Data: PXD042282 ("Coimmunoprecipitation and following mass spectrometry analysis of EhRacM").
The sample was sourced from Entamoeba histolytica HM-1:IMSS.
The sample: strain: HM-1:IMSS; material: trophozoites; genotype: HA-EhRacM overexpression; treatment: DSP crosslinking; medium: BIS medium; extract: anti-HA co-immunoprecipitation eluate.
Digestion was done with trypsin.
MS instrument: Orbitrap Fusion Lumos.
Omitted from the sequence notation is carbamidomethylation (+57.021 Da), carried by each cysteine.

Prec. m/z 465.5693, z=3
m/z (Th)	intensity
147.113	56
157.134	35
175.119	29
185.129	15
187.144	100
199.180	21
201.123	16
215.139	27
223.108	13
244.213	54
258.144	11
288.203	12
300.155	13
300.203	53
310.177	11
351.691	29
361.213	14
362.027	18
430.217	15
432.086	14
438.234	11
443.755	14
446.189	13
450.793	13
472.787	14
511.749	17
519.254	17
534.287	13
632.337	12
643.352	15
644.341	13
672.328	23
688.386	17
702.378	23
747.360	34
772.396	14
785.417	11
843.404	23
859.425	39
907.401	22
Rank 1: TIASYSEENPRK, firm
Modifications: none
Formula: C59H95N17O22
Error: +1.7 ppm
Intensity explained: 31%
Backbone bonds with an ion: 6 of 11
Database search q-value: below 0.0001
Assigned peaks: 147.11 = y(1); 643.35 = y(5); 772.40 = y(6); 859.43 = y(7); 430.22 = y(7)^2+; 511.75 = y(8)^2+; 215.14 = b(2); 187.14 = a(2)